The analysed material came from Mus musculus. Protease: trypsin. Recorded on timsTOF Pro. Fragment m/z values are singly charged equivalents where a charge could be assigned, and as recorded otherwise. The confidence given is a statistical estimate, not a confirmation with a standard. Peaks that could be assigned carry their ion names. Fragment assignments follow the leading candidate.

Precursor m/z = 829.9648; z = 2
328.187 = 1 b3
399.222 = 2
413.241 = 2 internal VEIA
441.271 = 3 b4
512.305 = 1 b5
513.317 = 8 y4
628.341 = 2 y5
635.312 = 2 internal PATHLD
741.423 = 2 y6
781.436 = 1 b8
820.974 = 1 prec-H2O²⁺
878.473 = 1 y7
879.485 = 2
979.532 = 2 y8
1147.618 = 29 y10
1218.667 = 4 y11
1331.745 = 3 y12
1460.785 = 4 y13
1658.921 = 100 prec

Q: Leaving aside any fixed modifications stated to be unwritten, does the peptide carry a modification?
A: Modifications to report: none.

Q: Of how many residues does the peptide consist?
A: Its length is 15 residues.

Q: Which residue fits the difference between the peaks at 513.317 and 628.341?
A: The gap amounts to 115.024; the matching residue is aspartate (D) at residue mass 115.027.

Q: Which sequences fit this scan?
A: VVEIAPATHLDPQLR, 0.99

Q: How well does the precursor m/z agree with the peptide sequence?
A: The theoretical m/z is 829.9649, which gives an error of -0.1 ppm.

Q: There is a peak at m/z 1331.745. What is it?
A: m/z 1331.745 is labelled y12, which refers to the last 12 residues (IAPATHLDPQLR), charge 1+.

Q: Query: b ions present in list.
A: b3, b4, b5 and b8.